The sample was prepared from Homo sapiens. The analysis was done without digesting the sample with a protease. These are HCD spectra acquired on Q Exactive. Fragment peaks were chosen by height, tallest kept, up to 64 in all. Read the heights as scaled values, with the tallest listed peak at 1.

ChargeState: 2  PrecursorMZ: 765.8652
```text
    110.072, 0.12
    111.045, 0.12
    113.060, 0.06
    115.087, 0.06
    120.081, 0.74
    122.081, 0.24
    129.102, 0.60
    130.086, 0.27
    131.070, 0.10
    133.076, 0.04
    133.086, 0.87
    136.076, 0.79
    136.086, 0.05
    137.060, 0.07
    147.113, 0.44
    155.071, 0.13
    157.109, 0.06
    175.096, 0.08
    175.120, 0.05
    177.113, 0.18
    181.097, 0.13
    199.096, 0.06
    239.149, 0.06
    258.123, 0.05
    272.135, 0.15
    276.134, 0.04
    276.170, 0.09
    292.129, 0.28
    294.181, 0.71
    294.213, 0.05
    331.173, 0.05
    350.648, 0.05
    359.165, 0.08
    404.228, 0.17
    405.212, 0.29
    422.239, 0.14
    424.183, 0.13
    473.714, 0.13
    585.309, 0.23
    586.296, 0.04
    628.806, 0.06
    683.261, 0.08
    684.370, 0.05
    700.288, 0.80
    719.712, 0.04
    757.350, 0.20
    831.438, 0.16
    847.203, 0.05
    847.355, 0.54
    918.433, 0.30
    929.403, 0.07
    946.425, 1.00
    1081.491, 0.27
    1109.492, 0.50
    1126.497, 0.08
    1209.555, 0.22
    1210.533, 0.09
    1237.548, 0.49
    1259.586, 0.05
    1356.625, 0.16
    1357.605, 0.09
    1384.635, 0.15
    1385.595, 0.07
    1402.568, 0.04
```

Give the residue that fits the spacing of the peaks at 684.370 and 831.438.
Gap: 147.068 | Match: phenylalanine (F) | Residue mass: 147.068

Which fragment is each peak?
immonium F 120.081 | y1-H2O 129.102 | y1-NH3 130.086 | immonium Y 136.076 | y1 147.113 | b2 272.135 | internal-QF 276.134 | y2-H2O 276.170 | internal-YQ 292.129 | y2 294.181 | a3 331.173 | b6++ 350.648 | b3 359.165 | y3-H2O 404.228 | y3-NH3 405.212 | y3 422.239 | b7++ 424.183 | b8++ 473.714 | b6-NH3 683.261 | y5 684.370 | b6 700.288 | p-NH3++ 757.350 | y6 831.438 | b7 847.355 | a8 918.433 | b8-NH3 929.403 | b8 946.425 | a9 1081.491 | b9 1109.492 | a10 1209.555 | b10 1237.548 | y10 1259.586 | y11-NH3 1357.605

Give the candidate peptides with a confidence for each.
RDSPEDFVYQFK
Certainty: 99%
Could also be: none